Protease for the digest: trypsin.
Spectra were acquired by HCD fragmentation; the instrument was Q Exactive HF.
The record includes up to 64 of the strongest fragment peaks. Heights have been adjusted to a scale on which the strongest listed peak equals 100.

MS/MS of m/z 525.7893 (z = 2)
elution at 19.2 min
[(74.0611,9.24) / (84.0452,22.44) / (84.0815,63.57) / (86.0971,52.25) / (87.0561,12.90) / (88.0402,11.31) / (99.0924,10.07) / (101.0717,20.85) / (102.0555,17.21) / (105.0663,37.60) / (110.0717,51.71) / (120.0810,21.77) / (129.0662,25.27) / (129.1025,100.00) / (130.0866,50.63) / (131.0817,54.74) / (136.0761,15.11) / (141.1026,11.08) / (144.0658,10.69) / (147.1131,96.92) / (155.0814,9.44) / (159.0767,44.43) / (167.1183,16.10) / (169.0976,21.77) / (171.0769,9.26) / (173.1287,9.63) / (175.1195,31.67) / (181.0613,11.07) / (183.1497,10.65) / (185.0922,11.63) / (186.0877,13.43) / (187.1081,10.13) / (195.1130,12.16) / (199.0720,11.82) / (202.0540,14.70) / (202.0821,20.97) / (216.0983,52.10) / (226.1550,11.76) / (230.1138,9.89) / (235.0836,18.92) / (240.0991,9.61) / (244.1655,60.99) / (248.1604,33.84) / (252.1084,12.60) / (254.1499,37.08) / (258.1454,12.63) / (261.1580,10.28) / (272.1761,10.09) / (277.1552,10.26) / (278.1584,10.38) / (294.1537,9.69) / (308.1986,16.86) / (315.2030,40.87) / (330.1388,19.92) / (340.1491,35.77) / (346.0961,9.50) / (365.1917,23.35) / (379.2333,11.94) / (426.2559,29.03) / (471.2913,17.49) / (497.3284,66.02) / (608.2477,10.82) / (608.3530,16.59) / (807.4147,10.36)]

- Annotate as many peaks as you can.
  y1 +K 147.11, y2 +P 244.17, y3 +A 315.20, y5 +GV 471.29, y6 +H 608.35, b2 +SQ 216.10, b3 +N 330.14, b8 807.41, y1-H2O 129.10, y1-NH3 130.09, y2-H2O 226.16, b2-NH3 199.07, int(NIH) 365.19, Imm-Q-NH3 84.05, Imm-K-NH3 84.08, Imm-L/I 86.10, Imm-N 87.06, Imm-Q 101.07, Imm-H 110.07

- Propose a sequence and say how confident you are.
  SQNIHGVAPK, probability 99%

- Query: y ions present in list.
  y1, y2, y3, y5 and y6.

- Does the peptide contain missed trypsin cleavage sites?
  There are none.